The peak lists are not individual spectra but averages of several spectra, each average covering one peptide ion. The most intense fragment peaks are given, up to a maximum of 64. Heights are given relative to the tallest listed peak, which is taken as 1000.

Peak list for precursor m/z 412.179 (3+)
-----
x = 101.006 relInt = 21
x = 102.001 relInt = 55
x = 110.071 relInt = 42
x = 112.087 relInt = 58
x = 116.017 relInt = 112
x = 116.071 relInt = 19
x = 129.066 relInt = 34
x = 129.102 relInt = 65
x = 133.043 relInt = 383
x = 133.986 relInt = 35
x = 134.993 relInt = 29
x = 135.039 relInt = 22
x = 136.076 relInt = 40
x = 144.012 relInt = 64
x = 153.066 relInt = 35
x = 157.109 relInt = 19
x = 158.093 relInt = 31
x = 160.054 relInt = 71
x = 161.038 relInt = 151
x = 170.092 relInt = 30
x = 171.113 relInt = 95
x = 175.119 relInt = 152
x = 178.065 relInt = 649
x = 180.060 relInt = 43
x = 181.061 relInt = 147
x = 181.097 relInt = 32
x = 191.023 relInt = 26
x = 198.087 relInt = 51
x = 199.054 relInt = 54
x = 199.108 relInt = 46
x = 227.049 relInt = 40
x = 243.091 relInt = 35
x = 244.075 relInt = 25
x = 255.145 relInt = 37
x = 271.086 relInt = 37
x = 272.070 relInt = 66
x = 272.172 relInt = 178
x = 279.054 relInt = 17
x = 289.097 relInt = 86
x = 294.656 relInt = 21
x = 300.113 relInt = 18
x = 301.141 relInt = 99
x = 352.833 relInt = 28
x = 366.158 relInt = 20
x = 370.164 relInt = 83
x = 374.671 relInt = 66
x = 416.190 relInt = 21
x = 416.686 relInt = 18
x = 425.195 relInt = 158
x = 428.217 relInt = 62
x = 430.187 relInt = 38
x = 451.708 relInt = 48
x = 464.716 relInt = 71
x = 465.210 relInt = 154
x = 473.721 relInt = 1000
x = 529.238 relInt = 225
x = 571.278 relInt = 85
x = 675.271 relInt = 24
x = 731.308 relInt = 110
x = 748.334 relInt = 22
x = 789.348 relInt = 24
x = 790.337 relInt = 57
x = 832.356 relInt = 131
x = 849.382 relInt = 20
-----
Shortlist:
1. C(cam)QPTC(cam)C(cam)RPR - 99%
PTMs: carbamidomethylation on C1, carbamidomethylation on C5 and carbamidomethylation on C6 | Chemical formula: C46H79N19O15S3 | Share of listed intensity explained: 59% | Bond coverage: 6 of 8 | Protein match: Keratin-associated protein 4-11 (KRTAP4-11, Q9BYQ6) | Taxon: Homo sapiens | Order not shown by the fragments: C1-Q2, C6-R7
Assignments: 175.119 (y1) | 272.172 (y2) | 294.656 (y4++) | 748.334 (y5) | 374.671 (y5++) | 849.382 (y6) | 425.195 (y6++) | 473.721 (y7++) | 289.097 (b2) | 157.109 (y1-H2O) | 158.093 (y1-NH3) | 255.145 (y2-NH3) | 571.278 (y4-NH3) | 731.308 (y5-NH3) | 366.158 (y5-NH3++) | 832.356 (y6-NH3) | 416.190 (y6-H2O++) | 416.686 (y6-NH3++) | 464.716 (y7-H2O++) | 465.210 (y7-NH3++) | 529.238 (y8-NH3++) | 271.086 (b2-H2O) | 272.070 (b2-NH3) | 133.043 (a1) | 171.113 (internal-PT-CO) | 181.097 (internal-PT-H2O) | 199.108 (internal-PT) | 675.271 (internal-PTC(cam)C(cam)R) | 112.087 (immonium R-NH3)

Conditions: Material from Homo sapiens was analysed. The peptide ions were fragmented by HCD.